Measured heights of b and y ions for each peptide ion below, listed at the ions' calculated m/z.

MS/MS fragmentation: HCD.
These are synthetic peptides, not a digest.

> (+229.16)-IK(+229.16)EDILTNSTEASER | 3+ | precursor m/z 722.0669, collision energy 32
175.119 ... 140 y1
343.254 ... 40 b1
350.760 ... 30 b2²⁺
391.194 ... 20 y3
415.281 ... 70 b3²⁺
462.231 ... 110 y4
472.794 ... 1000 b4²⁺
529.337 ... 220 b5²⁺
585.879 ... 250 b6²⁺
591.273 ... 30 y5
636.402 ... 100 b7²⁺
692.321 ... 50 y6
693.424 ... 90 b8²⁺
736.940 ... 50 b9²⁺
779.353 ... 60 y7
787.464 ... 40 b10²⁺
851.985 ... 60 b11²⁺
887.504 ... 30 b12²⁺
893.396 ... 70 y8
911.473 ... 40 y14²⁺
931.020 ... 10 b13²⁺
944.582 ... 20 b4
994.444 ... 100 y9
1057.666 ... 10 b5
1107.528 ... 50 y10
1220.612 ... 100 y11
1335.639 ... 20 y12

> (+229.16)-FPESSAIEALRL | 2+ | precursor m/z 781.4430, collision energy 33
288.203 ... 20 y2
377.239 ... 1000 b1
401.287 ... 20 y3
472.324 ... 200 y4
474.291 ... 20 b2
593.327 ... 70 y11²⁺
601.367 ... 30 y5
603.334 ... 110 b3
690.366 ... 30 b4
714.451 ... 20 y6
715.896 ... 240 b11²⁺
777.398 ... 20 b5
785.488 ... 20 y7
848.435 ... 110 b6
872.520 ... 40 y8
959.552 ... 130 y9
961.519 ... 60 b7
1088.595 ... 30 y10
1090.562 ... 120 b8
1161.599 ... 70 b9
1185.647 ... 910 y11
1274.683 ... 20 b10

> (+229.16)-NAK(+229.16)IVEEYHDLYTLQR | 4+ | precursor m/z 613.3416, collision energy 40
175.119 ... 230 y1
303.178 ... 30 y2
344.213 ... 30 b1
386.758 ... 170 b3²⁺
415.250 ... 20 b2
416.262 ... 70 y3
443.300 ... 200 b4²⁺
492.834 ... 240 b5²⁺
514.961 ... 40 b9³⁺
517.309 ... 160 y4
523.275 ... 50 y8²⁺
553.303 ... 250 b10³⁺
557.355 ... 460 b6²⁺
590.998 ... 20 b11³⁺
621.877 ... 1000 b7²⁺
680.373 ... 260 y5
703.408 ... 330 b8²⁺
759.416 ... 20 b15³⁺
793.457 ... 290 y6
829.451 ... 30 b10²⁺
885.592 ... 10 b4
908.484 ... 380 y7
1045.542 ... 60 y8
1113.703 ... 20 b6
1208.606 ... 20 y9
1242.746 ... 30 b7
1337.648 ... 10 y10